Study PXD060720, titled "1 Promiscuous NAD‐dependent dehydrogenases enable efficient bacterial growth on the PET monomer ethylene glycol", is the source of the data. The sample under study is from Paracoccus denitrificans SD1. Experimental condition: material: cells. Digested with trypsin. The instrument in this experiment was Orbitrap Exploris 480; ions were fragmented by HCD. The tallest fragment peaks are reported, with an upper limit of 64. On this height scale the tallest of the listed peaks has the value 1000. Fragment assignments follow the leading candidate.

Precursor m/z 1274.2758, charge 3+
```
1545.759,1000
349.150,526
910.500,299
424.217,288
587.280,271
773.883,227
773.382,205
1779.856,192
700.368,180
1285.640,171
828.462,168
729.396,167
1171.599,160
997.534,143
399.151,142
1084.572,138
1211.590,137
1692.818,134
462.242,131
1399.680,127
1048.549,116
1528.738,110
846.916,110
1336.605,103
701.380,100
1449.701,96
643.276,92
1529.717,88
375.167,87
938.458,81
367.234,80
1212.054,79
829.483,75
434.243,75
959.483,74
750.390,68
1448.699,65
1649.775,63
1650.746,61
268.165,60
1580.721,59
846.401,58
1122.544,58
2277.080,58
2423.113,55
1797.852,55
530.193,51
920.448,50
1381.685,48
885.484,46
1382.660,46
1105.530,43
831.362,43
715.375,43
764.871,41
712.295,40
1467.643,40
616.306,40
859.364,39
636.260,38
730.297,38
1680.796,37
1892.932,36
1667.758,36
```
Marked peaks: y3 = 424.217, y4 = 587.280, y5 = 700.368, y7 = 910.500, y8 = 997.534, y9 = 1084.572, y10 = 1171.599, y11 = 1285.640, y12 = 1448.699, y13 = 1545.759, y13++ = 773.382, y14 = 1692.818, y14++ = 846.916, y15 = 1779.856, y16 = 1892.932, b3 = 349.150, b4 = 462.242, b6 = 616.306, b7 = 729.396, b8 = 828.462, b9 = 885.484, b10 = 1048.549, b11 = 1211.590, b13 = 1399.680, b17 = 1797.852, y13-NH3 = 1528.738, y13-NH3++ = 764.871, y16-NH3++ = 938.458, b13-H2O = 1381.685, b13-NH3 = 1382.660, a4 = 434.243, int LPG = 268.165, int PGIV = 367.234, int PYN = 375.167, int PEGD = 399.151, int PEGDM = 530.193, int PYNSSS = 636.260, int PEGDML = 643.276, y13++ M+1 = 773.883, y12 M+1 = 1449.701
Top hit: GQYLPGIVGYYSTPEGDMLSFPYNSSSPILYYNK, firm
Mods: none
Molecular formula: C178H254N38O54S
Mass error: +1.0 ppm
Cleavages seen: 23 of 33
Protein: sn-glycerol-3-phosphate-binding periplasmic protein UgpB (Pden_4190, A1B9R0)
Location: 116-149
Observed mass: 3819.806 Da